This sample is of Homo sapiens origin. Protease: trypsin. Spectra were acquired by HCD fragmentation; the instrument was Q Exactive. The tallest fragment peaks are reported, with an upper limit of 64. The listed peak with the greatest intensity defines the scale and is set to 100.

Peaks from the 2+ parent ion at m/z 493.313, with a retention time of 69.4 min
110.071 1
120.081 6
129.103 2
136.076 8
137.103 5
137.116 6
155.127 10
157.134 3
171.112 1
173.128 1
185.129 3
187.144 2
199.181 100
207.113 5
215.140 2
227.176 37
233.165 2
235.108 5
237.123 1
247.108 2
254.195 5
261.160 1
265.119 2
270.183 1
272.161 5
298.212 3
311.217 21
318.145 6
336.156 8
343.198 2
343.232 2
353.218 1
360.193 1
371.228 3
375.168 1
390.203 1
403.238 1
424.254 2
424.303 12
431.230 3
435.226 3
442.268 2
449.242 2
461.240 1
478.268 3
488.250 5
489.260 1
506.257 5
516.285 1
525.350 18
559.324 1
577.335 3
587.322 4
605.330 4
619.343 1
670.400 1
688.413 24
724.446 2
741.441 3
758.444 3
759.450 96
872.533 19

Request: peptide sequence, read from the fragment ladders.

The neutral mass of the precursor (m/z 493.313, 2+) is 984.611 Da.

y ladder from the C-terminus, baseline water + proton = 19.018:
y1 185.129: +166.111 = R(+10.01)
y 759.450: +574.321 = a stretch of undetermined residues
y 872.533: +113.083 = L/I
Final y -> MH+: 113.09 = L/I

b ladder, read from the N-terminal end, beginning with a proton (1.007):
b2 227.176: +226.169 = possibly L/I + L/I
b3 298.212: +71.036 = A
b 688.413: +390.201 = a stretch of undetermined residues
Remainder from the last b ion to MH+ minus water: 279.20 = a stretch of undetermined residues

b 688.413 plus y 185.129 differs from the neutral mass plus two protons by 113.08 = L/I

So far the sequence reads LLA[390.201 Da]LR[Label:13C(6)15N(4)], with masses in place of the unread parts. I and L are not distinguished.

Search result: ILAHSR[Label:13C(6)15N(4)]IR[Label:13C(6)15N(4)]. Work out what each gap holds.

Gap 390.201 -> HSR[Label:13C(6)15N(4)] (390.200)
The peptide's calculated mass is 984.610 Da.

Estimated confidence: 0.95
Peak identities: 110.071 (imm. H), 185.129 (y1), 199.181 (a2), 227.176 (b2), 298.212 (b3), 670.400 (b6-H2O), 688.413 (b6), 741.441 (y6-H2O), 759.450 (y6), 872.533 (y7)